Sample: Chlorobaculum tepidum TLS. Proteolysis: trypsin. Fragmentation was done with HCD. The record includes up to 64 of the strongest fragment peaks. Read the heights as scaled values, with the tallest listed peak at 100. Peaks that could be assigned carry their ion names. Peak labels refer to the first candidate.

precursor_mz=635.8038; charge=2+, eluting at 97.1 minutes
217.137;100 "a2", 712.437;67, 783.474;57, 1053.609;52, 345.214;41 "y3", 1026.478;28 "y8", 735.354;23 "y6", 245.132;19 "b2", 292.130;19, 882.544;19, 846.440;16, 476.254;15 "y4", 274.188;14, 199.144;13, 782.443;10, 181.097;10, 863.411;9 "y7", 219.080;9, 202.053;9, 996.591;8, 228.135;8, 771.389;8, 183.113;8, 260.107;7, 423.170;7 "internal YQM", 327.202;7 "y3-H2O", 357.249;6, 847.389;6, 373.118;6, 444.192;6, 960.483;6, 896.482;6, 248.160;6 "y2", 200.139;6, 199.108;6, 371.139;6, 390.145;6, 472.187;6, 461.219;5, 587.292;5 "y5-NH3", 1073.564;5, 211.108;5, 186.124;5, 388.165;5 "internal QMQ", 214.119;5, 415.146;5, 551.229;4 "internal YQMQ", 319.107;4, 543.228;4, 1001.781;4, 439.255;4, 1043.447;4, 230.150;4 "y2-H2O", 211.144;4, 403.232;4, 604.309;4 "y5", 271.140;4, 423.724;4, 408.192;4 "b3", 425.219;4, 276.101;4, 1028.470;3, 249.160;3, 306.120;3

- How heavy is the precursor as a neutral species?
  M = (m/z − 1.00728) × 2 = 1269.593 Da.

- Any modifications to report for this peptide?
  Nope.

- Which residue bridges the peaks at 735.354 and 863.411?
  A gap of 128.057 fits glutamine (Q), residue mass 128.059.

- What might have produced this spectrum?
  MIYQMQMPTK
Conf.: confident, 99%
Other candidates: -
Probably mixed in: AM[Oxidation]GNVAPLVEVR, charge 2, m/z 636.34; its peaks: 219.080 = b2, 274.188 = y2, 276.101 = b3, 390.145 = b4, 403.232 = y3, 712.437 = y6, 783.474 = y7, 882.544 = y8, 1053.609 = y10